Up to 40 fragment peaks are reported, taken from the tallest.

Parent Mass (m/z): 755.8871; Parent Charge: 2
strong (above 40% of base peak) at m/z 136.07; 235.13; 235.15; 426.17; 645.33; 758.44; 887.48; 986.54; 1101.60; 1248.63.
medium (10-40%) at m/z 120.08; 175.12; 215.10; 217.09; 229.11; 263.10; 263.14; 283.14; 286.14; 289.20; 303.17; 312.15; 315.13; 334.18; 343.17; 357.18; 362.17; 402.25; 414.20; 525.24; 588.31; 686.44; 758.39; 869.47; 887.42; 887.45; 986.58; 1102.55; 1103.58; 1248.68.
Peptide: VYFDVEIGGEVAGR (prob. 0.99)
Molecular formula: C68H103N17O22; Calculated mass: 1509.7464 Da; Explained intensity: 37%; Backbone bonds with an ion: 8 of 13; Observed mass: 1509.760 Da; Order taken from the database: V1-Y2, F3-D4, E6-I7, G9-E10, A12-G13
What each peak is: y1 at 175.12, b2 at 263.14, internal GEV at 286.14, y3 at 303.17, internal FDV at 362.17, y4 at 402.25, internal YFD at 426.17, b4 at 525.24, y6 at 588.31, y7 at 645.33, y9 at 887.45, y10 at 986.54, y12 at 1248.63

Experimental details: Organism(s): Arabidopsis thaliana. The sample was digested using trypsin.